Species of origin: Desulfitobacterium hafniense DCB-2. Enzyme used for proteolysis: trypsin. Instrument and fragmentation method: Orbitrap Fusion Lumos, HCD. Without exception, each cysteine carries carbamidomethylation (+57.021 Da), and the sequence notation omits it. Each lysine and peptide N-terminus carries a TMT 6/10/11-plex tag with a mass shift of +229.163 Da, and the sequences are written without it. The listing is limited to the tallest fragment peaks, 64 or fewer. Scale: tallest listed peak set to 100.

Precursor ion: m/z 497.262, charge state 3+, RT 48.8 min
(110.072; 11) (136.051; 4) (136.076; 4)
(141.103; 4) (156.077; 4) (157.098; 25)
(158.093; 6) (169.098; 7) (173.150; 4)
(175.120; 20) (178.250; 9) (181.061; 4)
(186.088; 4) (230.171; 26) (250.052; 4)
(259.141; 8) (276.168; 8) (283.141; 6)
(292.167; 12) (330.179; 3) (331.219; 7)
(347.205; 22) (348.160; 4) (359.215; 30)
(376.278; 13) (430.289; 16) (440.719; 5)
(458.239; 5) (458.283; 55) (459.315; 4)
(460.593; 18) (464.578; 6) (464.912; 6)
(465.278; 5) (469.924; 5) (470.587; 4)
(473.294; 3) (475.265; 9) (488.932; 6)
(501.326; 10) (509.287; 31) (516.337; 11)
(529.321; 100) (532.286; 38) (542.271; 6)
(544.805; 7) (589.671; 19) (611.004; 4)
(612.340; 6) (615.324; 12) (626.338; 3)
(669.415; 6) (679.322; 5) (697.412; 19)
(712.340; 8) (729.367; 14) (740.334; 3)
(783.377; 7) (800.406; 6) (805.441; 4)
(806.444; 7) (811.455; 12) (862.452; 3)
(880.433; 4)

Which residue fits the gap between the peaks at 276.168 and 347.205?
The two peaks differ by 71.037; this matches alanine (A), residue mass 71.037.

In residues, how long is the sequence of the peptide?
Peptide length = 12 residues.

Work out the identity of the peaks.
AP-CO internal 141.103 | y1-NH3+ 158.093 | AP internal 169.098 | y1+ 175.120 | AN internal 186.088 | cleaved tag 230.171 | y2-NH3+ 259.141 | y2+ 276.168 | PAN internal 283.141 | y3-NH3+ 330.179 | a1+ 331.219 | y3+ 347.205 | b1+ 359.215 | a2+ 430.289 | y4-NH3+ 458.239 | b2+ 458.283 | y4+ 475.265 | a3+ 501.326 | b3+ 529.321 | y5+ 532.286 | y6-CH4SO+ 615.324 | a5+ 669.415 | y6+ 679.322 | b5+ 697.412 | y7-CH4SO+ 729.367 | y8-CH4SO+ 800.406 | b6+ 811.455

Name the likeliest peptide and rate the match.
EVAPANM[Oxidation]GQATR, 99%

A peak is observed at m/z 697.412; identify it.
m/z 697.412 represents b5+, namely the first 5 residues (EVAPA), charge 1+.

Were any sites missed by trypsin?
It has none.

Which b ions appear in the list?
b1, b2, b3, b5 and b6.